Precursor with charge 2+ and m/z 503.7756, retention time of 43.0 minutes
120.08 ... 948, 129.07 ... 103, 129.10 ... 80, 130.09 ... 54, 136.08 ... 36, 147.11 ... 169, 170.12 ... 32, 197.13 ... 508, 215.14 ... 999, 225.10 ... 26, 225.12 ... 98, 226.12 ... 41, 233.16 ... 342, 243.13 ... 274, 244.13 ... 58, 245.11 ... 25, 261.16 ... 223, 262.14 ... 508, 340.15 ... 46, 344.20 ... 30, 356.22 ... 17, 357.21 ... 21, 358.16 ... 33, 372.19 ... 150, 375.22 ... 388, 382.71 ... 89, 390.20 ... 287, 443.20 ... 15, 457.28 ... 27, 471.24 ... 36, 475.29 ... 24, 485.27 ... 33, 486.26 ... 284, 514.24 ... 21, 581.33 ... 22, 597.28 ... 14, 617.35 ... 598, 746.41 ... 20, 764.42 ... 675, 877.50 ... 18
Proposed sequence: EIFLEIDK
ID confidence: high
Could also be: none
Modifications: none; Backbone bonds with an ion: 6 of 7; Order taken from the database: L4-E5
Ions assigned: 147.11: y1, 262.14: y2, 375.22: y3, 617.35: y5, 764.42: y6, 382.71: y6++, 877.50: y7, 243.13: b2, 390.20: b3, 129.10: y1-H2O, 130.09: y1-NH3, 244.13: y2-H2O, 245.11: y2-NH3, 357.21: y3-H2O, 486.26: y4-H2O, 746.41: y6-H2O, 225.12: b2-H2O, 372.19: b3-H2O, 485.27: b4-H2O, 215.14: a2, 233.16: internal-IF-CO, 261.16: internal-IF, 340.15: internal-EID-H2O, 356.22: internal-LEI, 358.16: internal-EID, 471.24: internal-LEID, 120.08: imm F

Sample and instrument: The sample: run type: standard. Tandem mass spectra were obtained by HCD. Source: synthetic peptides.